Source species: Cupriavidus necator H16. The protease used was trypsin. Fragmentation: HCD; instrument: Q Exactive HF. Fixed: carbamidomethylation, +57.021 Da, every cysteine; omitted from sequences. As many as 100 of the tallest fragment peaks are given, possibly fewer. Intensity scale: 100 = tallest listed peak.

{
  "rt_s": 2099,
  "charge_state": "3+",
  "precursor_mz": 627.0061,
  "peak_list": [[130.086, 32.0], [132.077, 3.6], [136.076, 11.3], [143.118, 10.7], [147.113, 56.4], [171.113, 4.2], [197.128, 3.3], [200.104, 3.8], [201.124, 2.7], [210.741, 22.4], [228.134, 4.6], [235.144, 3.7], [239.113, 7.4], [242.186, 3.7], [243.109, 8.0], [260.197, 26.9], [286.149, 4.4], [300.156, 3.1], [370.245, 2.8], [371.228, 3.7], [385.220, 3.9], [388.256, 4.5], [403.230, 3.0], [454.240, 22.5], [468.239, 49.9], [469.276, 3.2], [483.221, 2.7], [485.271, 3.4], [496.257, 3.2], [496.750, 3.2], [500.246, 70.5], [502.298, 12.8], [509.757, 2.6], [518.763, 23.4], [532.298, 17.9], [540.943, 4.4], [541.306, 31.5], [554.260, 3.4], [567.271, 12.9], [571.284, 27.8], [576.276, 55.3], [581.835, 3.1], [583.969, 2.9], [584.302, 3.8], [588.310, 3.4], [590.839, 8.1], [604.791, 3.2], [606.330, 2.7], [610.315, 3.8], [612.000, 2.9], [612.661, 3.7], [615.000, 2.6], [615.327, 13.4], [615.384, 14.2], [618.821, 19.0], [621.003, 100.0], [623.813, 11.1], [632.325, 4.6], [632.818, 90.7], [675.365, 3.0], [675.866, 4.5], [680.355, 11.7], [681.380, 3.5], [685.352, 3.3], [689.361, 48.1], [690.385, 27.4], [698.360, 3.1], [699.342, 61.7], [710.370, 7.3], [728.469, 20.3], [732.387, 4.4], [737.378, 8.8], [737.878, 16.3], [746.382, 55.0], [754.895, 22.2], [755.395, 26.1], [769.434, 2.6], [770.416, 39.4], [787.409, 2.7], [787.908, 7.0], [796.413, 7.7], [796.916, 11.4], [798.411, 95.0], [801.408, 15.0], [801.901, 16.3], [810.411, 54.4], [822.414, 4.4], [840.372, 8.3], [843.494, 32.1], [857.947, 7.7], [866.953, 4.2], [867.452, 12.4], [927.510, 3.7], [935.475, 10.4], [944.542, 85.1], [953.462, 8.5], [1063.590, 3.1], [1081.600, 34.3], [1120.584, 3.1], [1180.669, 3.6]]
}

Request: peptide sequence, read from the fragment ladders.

The neutral mass calculated from the precursor m/z 627.0061 and charge 3+ is 1877.996 Da.

y ladder, starting at 19.018 for water plus a proton, read from the C-terminus:
y1 147.113: +128.095 = K
y2 260.197: +113.084 = L/I
y3 388.256: +128.059 = Q
y4 502.298: +114.042 = N
y5 615.384: +113.086 = L/I
y6 728.469: +113.085 = L/I
y7 843.494: +115.025 = D
y8 944.542: +101.048 = T
y9 1081.600: +137.058 = H
y10 1180.669: +99.069 = V
Taking the last y ion from MH+ leaves 698.33 = residues left unassigned

From a start of one proton (1.007), the b ions read from the N-terminal end:
b2 286.149: +285.142 = a gap that fits E + R, or V + W (order open)
b3 385.220: +99.071 = V
b4 500.246: +115.026 = a mass that would fit D
b5 571.284: +71.038 = A
b6 699.342: +128.058 = Q
b7 798.411: +99.069 = V
b8 935.475: +137.064 = H

Partial sequence: (285.142 Da)V(115.026 Da)AQVHTDLLNQLK. L = Leu or Ile.

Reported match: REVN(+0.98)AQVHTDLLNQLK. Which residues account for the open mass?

285.142: RE, 285.144 by calculation
115.026: N(+0.98), 115.027 by calculation
Whole peptide: calculated 1877.996 Da, measured 1877.996.

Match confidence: 0.99
Peak identities:
147.113: y1+
260.197: y2+
388.256: y3+
502.298: y4+
615.384: y5+
728.469: y6+
843.494: y7+
944.542: y8+
1081.600: y9+
541.306: y9++
1180.669: y10+
590.839: y10++
690.385: y12++
286.149: b2+
385.220: b3+
500.246: b4+
571.284: b5+
699.342: b6+
798.411: b7+
935.475: b8+
468.239: b8++
518.763: b9++
576.276: b10++
632.818: b11++
689.361: b12++
746.382: b13++
810.411: b14++
866.953: b15++
130.086: y1-NH3+
242.186: y2-H2O+
370.245: y3-H2O+
371.228: y3-NH3+
485.271: y4-NH3+
927.510: y8-NH3+
1063.590: y9-H2O+
532.298: y9-H2O++
581.835: y10-H2O++
681.380: y12-H2O++
483.221: b4-NH3+
554.260: b5-NH3+
509.757: b9-H2O++
567.271: b10-H2O++
623.813: b11-H2O++
680.355: b12-H2O++
737.378: b13-H2O++
801.408: b14-H2O++
801.901: b14-NH3++
857.947: b15-H2O++
770.416: a7+
621.003: parent-H2O+++
200.104: internal-AQ
228.134: internal-QV
239.113: internal-HT
243.109: internal-NQ
469.276: internal-LLNQ